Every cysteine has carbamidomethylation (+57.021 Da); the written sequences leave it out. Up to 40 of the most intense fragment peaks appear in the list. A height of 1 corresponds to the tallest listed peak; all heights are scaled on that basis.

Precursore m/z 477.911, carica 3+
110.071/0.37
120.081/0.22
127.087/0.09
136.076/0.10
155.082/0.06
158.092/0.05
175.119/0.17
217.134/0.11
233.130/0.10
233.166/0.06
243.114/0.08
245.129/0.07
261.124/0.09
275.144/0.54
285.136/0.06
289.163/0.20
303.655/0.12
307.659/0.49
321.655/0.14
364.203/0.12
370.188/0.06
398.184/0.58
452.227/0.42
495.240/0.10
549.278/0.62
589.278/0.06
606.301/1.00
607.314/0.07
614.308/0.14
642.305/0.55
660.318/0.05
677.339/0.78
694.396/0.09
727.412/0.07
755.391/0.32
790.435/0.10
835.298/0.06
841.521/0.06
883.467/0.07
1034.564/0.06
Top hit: [+42.0106]-AFHPFIAGPYNR, 0.99
Modifications: acetylation on the N-terminus
Theoretical neutral mass: 1430.7095 Da
Species: Homo sapiens
Stretches of unproven order: A1-F2
Peak annotations:
110.071	imm H
120.081	imm F
127.087	internal GP-CO
136.076	imm Y
155.082	internal GP
158.092	y1-NH3
175.119	y1
217.134	internal PF-CO
233.130	a2
243.114	b2-H2O
245.129	internal PF
261.124	b2
275.144	y4++
285.136	internal FH
289.163	y2
303.655	y5++
321.655	b5++
370.188	a3
398.184	b3
452.227	y3
495.240	b4
549.278	y4
589.278	y5-NH3
606.301	y5
614.308	a5
642.305	b5
660.318	y6-NH3
677.339	y6
755.391	b6

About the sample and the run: The sample originates from Homo sapiens. The proteins underwent trypsin digestion. Peptide fragmentation: HCD.